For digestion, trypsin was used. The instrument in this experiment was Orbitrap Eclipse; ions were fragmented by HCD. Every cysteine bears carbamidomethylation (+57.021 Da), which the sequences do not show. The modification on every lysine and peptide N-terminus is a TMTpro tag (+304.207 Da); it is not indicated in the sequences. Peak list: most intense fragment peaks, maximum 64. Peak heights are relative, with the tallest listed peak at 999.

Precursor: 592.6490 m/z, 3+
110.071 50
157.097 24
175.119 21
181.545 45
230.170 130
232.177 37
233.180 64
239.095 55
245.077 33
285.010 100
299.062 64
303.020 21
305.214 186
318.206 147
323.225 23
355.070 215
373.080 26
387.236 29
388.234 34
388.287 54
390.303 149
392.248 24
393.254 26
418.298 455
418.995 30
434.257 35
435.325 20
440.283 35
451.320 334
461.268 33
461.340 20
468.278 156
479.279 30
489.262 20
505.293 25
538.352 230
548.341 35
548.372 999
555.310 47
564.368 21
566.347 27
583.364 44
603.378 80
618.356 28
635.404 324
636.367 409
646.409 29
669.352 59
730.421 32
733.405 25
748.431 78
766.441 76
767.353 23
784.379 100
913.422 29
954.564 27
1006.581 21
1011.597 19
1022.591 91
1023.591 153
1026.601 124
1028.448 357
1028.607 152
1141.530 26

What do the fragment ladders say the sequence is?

In neutral form, the 3+ precursor at m/z 592.6490 has a mass of 1774.925 Da.

y ladder (C-terminus first), start = water + proton (19.018):
y1 451.320: +432.302 = K(+304.21)
y2 538.352: +87.032 = S
y3 635.404: +97.052 = P
End of the y ladder to MH+: 1140.53 = an open gap

With a proton (1.007) as the starting point, the b ladder from the N-terminus reads:
b1 468.278: +467.271 = Y with the terminal +304.21
b2 555.310: +87.032 = S
b3 669.352: +114.042 = N
b4 784.379: +115.027 = D
b5 913.422: +129.043 = E
b6 1028.448: +115.026 = D
b7 1141.530: +113.082 = L/I
Taking water and the last b ion from MH+ leaves 616.39 = an open gap

This spectrum was matched to YSNDEDLPSK, which has a computed mass of 1774.923 Da. Note that the steps do not separate L from I.

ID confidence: almost certain, 99%
Fragment annotation:
  1028.448 b6
  451.320 y1
  635.404 y3
  538.352 y2
  305.214 cleaved tag
  468.278 b1
  318.206 y3^2+
  784.379 b4
  669.352 b3
  555.310 b2
  440.283 a1
  913.422 b5
  1141.530 b7
  767.353 b4-NH3